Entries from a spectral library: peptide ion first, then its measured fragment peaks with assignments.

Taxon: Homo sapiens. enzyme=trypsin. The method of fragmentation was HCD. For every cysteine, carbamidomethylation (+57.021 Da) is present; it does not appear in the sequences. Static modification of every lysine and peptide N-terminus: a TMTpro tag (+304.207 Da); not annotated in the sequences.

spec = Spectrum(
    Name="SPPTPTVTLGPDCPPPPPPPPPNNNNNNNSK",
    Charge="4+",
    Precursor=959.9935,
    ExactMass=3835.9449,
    mz=np.array([1821.906,1725.859,1724.857,1627.809,1611.785,1530.753,1513.727,1433.703,1416.674,1255.717,1198.697,1180.689,1106.065,1085.612,1067.602,1057.542,1009.014,1008.511,984.565,951.976,911.960,911.459,907.013,903.443,885.497,880.480,867.488,864.479,863.434,862.933,854.420,814.407,807.458,806.392,805.891,781.101,766.435,766.382,765.879,757.868,757.368,687.398,676.365,669.387,659.402,652.394,628.362,624.244,593.328,590.848,583.323,567.221,565.333,543.311,538.350,534.305,525.300,494.259,483.781,470.168,451.319,443.253,434.248,430.138,427.297,425.243,399.222,392.245,389.218,388.286,381.212,374.235,373.117,364.251,361.223,323.223,305.213,296.160,292.165,287.134,282.108,280.165,270.108,264.170,243.639,243.026,230.170,230.113,229.093,227.845,213.087,204.086,199.107,195.112,181.097,171.112,168.065,167.117,155.081,138.055]),
    intensity=np.array([7,14,11,18,5,16,6,7,6,19,17,6,6,15,12,7,22,13,19,6,32,23,9,6,16,9,7,5,35,27,9,25,5,9,5,8,11,20,16,6,6,100,7,12,7,14,6,6,7,7,5,8,5,10,25,21,13,6,17,5,23,9,10,9,6,9,6,56,8,6,27,6,11,6,7,9,12,8,13,11,6,6,13,7,5,10,9,8,6,13,12,9,14,27,17,11,6,15,9,18]),
    ion=["","","","","","y11","y11-NH3","y10","y10-NH3","b10","b9","b9-H2O","","b8","b8-H2O","","y16²⁺ 13C","y16²⁺","b7","","y14²⁺ 13C","y14²⁺","","","b6","y5","b6-H2O","","y13²⁺ 13C","y13²⁺","y13-NH3²⁺","y12²⁺","","y12-NH3²⁺ 13C","y12-NH3²⁺","","y4","y11²⁺ 13C","y11²⁺","y11-NH3²⁺ 13C","y11-NH3²⁺","b4","","b4-H2O","a4","y3","","","int(PPTPTV)","","int(PPPPPP)","int(PDCPP)","","","y2","","","int(PPTPT)","","int(PDCP)","y1","","","int(GPDC)","","","int(TPTV)","b1","int(PPPP)","","","","int(PDC)","a1","","","intact tag","int(PPT)","int(PPP)","","","","int(GPD)","","","","","","int(NN)","","int(PD)","","int(PT)","int(PP)","int(PT-H2O)","int(LG)","","int(PP-CO)","int(GP)",""]
)
How sure: secure